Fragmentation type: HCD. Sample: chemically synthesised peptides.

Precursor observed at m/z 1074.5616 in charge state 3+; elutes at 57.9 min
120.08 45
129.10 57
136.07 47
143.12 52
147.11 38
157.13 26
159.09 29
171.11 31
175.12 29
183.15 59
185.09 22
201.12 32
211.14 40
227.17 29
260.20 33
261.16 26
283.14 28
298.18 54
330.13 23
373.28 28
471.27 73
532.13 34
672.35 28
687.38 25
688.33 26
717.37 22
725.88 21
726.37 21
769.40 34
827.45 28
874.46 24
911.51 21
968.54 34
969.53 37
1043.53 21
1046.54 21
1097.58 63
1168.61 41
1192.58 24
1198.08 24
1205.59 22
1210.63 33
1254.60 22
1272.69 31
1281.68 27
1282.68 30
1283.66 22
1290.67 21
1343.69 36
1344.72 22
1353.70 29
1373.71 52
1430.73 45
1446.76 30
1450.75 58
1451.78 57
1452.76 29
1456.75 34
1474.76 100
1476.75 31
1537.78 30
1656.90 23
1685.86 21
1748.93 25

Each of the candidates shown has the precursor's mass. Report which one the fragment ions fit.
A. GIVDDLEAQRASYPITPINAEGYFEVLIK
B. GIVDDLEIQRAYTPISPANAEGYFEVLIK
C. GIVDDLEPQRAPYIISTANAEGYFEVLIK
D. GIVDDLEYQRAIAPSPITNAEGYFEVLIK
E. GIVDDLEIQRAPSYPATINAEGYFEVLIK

B, sequence GIVDDLEIQRAYTPISPANAEGYFEVLIK.

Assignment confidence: very high, 99%
Marked peaks:
120.08: imm F
129.10: y1-18
136.07: imm Y
143.12: a2
147.11: y1
171.11: b2
183.15: int(PI-28)
185.09: int(SP)
201.12: int(IS)
211.14: int(PI)
227.17: int(LI)
260.20: y2
283.14: int(PAN)
298.18: int(PIS)
330.13: int(VDD)
373.28: y3
717.37: y13-17^2
725.88: y13^2
726.37: y13^2 iso1
769.40: y14^2
874.46: y16^2
911.51: y7
968.54: y8
1097.58: y9
1168.61: y10
1210.63: b11
1282.68: y11
1353.70: y12
1373.71: b12
1450.75: y13
1456.75: b13-18
1474.76: b13
1476.75: y26^2
1537.78: y14